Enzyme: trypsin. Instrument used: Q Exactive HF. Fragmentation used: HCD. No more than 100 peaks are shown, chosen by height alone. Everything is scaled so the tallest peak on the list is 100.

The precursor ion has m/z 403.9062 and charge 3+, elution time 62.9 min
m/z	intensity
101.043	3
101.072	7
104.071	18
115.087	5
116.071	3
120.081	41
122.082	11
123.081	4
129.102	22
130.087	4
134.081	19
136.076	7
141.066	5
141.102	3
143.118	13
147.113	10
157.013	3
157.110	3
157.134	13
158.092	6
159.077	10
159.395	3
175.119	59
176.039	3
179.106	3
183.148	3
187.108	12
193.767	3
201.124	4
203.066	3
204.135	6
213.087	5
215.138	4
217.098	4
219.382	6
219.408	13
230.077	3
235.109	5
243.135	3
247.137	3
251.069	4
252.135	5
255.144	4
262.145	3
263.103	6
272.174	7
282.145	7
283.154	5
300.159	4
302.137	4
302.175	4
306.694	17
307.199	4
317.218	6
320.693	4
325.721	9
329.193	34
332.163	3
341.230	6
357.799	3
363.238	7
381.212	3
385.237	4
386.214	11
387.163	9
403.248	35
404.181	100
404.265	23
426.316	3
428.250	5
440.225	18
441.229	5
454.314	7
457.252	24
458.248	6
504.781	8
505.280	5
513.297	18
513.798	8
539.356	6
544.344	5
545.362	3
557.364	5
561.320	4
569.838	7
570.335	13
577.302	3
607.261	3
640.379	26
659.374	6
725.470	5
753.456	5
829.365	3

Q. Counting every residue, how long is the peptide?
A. The peptide is 10 residues long.

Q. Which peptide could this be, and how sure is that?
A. AIRLE[Carbamidomethyl]LQGPR (confidence 90%)

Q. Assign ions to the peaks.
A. 101.072 (imm. Q), 157.110 (y1-18), 157.134 (a2), 158.092 (y1-17), 175.119 (y1), 255.144 (y2-17), 272.174 (y2), 320.693 (b5(2+)), 329.193 (y3), 341.230 (b3), 426.316 (a4), 440.225 (y4-17), 441.229 (y4-17+i), 454.314 (b4), 457.252 (y4), 504.781 (y8-17(2+)), 505.280 (y8-17(2+)+i), 513.297 (y8(2+)), 513.798 (y8(2+)+i), 561.320 (y9-17(2+)), 569.838 (y9(2+)), 570.335 (y5), 640.379 (b5), 725.470 (a6), 753.456 (b6)

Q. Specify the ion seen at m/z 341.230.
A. That's b3 at m/z 341.230, in other words the first 3 residues (AIR), charge 1+.

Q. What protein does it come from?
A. Nucleolin (NCL, P19338), residues 552 to 561.